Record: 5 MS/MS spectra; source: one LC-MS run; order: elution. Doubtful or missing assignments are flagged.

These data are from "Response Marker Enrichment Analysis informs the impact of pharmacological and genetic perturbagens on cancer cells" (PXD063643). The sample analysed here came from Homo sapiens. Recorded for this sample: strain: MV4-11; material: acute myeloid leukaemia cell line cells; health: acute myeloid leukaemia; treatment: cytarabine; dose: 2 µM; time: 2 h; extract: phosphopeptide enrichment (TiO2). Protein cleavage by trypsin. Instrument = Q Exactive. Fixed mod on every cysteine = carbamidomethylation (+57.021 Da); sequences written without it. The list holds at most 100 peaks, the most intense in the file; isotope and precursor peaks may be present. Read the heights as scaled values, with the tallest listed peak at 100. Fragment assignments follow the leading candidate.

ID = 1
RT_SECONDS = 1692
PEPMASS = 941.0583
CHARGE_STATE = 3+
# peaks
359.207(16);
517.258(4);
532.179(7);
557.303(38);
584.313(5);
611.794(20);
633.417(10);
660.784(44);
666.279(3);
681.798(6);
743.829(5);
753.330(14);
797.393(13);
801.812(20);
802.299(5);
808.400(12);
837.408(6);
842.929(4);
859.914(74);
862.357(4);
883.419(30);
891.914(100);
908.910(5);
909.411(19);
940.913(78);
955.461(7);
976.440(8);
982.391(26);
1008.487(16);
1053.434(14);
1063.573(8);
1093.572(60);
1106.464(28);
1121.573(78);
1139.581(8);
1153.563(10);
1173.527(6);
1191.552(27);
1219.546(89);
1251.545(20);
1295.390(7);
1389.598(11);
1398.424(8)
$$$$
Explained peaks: 359.207: y3, 557.303: y5, 982.391: y10, 1053.434: y11, 1251.545: y13, 801.812: y16^2, 584.313: b6, 1106.464: b11, 1219.546: b12, 797.393: y9-H3PO4, 955.461: y11-H3PO4, 1153.563: y13-H3PO4, 660.784: y14-H2O^2, 837.408: b9-H3PO4, 1008.487: b11-H3PO4, 1121.573: b12-H3PO4, 1191.552: a12
Suggested sequence: ATASPRPS[Phospho]SGNIPS[Phospho]SPTASGGGS[Phospho]PTSPR (0.75) / ATASPRPS[Phospho]SGNIPSS[Phospho]PTAS[Phospho]GGGSPTSPR (0.10)
The doubt is over which residue is modified.
Neutral mass: 2820.153 Da

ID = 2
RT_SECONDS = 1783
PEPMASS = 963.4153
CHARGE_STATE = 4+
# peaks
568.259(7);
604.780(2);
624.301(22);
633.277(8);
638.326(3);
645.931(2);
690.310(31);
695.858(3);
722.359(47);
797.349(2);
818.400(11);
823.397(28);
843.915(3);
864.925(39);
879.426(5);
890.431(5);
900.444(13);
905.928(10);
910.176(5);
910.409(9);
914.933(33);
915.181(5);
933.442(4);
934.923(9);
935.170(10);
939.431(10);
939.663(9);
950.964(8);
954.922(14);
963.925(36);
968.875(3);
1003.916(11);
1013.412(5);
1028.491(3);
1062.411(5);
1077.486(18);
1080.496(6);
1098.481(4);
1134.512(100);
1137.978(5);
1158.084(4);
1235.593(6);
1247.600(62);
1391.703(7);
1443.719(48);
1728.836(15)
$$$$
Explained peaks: 690.310: y6, 818.400: y7, 933.442: y8, 1077.486: y10, 1134.512: y11, 1247.600: y12, 624.301: y12^2, 1443.719: y14, 722.359: y14^2, 1728.836: y17, 864.925: y17^2, 900.444: y18^2, 950.964: y19^2, 638.326: b5, 1080.496: b9
Suggested sequence: KTS[Phospho]IKSHMSGS[Phospho]PGPGGS[Phospho]NTAPSTPVIGGSDKPGMEEK (0.15) / KTS[Phospho]IKS[Phospho]HMSGS[Phospho]PGPGGSNTAPSTPVIGGSDKPGMEEK (0.10) / KTS[Phospho]IKSHMS[Phospho]GS[Phospho]PGPGGSNTAPSTPVIGGSDKPGMEEK (0.10) / KT[Phospho]SIKSHMSGS[Phospho]PGPGGS[Phospho]NTAPSTPVIGGSDKPGMEEK (0.10)
The doubt is over which residue is modified.
Neutral mass: 3849.632 Da

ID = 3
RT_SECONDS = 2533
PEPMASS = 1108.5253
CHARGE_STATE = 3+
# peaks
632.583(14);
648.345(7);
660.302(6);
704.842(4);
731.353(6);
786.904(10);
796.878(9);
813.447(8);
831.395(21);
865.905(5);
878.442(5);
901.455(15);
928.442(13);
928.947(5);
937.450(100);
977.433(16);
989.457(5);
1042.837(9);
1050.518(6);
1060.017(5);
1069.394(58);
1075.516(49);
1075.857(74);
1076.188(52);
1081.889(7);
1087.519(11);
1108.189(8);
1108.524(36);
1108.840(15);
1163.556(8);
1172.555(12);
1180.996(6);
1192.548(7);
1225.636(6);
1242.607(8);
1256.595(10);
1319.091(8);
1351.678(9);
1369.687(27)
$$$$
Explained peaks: 660.302: y8, 731.353: y9, 901.455: y11, 1087.519: y12, 704.842: y15^2, 796.878: y17^2, 977.433: y20^2, 813.447: b8, 1256.595: b13, 1369.687: b14, 865.905: b17^2, 831.395: y18-H3PO4^2, 928.442: y20-H3PO4^2, 1351.678: b14-H2O, 1075.516: precursor-H3PO4^3, 1108.189: precursor^3, 928.947: y20-H3PO4^2 M+1, 1075.857: precursor-H3PO4^3 M+1, 1076.188: precursor-H3PO4^3 M+2, 1108.524: precursor^3 M+1
Suggested sequence: KKGDGVLDSPDSGLPPS[Phospho]PSPSHWGLAAGGGGGER at M+1 (0.80) / KKGDGVLDSPDSGLPPSPS[Phospho]PSHWGLAAGGGGGER at M+1 (0.05)
The doubt is over which residue is modified.
Neutral mass: 3322.554 Da (M+1 peak)

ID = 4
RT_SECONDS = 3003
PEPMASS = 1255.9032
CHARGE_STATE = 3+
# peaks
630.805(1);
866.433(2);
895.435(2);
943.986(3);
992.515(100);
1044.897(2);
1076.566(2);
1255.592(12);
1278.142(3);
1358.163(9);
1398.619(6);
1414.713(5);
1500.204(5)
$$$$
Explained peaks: 866.433: y7, 1076.566: y9, 943.986: y16^2, 992.515: y17^2, 1500.204: b27-H3PO4^2
Suggested sequence: ITS[Phospho]VSTGNLCTEEQT[Phospho]PPPRPEAYPIPTQTYTR at M+1 (0.10) / ITSVS[Phospho]TGNLCTEEQT[Phospho]PPPRPEAYPIPTQTYTR at M+1 (0.10) / IT[Phospho]SVSTGNLCTEEQT[Phospho]PPPRPEAYPIPTQTYTR at M+1 (0.05)
The doubt is over which residue is modified.
Neutral mass: 3764.688 Da (M+1 peak)

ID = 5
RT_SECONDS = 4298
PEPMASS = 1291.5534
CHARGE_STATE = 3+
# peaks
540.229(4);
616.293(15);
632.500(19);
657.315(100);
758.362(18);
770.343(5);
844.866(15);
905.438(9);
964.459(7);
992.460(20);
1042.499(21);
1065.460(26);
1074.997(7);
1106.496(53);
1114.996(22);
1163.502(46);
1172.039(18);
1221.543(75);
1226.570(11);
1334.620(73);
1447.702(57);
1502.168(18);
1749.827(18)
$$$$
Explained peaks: 657.315: y5, 758.362: y6, 905.438: y7, 992.460: y8, 1106.496: y9, 1221.543: y10, 1334.620: y11, 1447.702: y12, 1163.502: b10-H3PO4, 844.866: b15-H3PO4^2
Suggested sequence: MS[Phospho]FSSNLNHYGMTHVASVS[Phospho]DVLLDNSFTPPCQR at M+1 (0.15) / MSFS[Phospho]SNLNHYGMTHVASVS[Phospho]DVLLDNSFTPPCQR at M+1 (0.15) / MSFSS[Phospho]NLNHYGMTHVASVS[Phospho]DVLLDNSFTPPCQR at M+1 (0.15) / MS[Phospho]FSSNLNHYGMTHVAS[Phospho]VSDVLLDNSFTPPCQR at M+1 (0.10)
The doubt is over which residue is modified.
Neutral mass: 3871.638 Da (M+1 peak)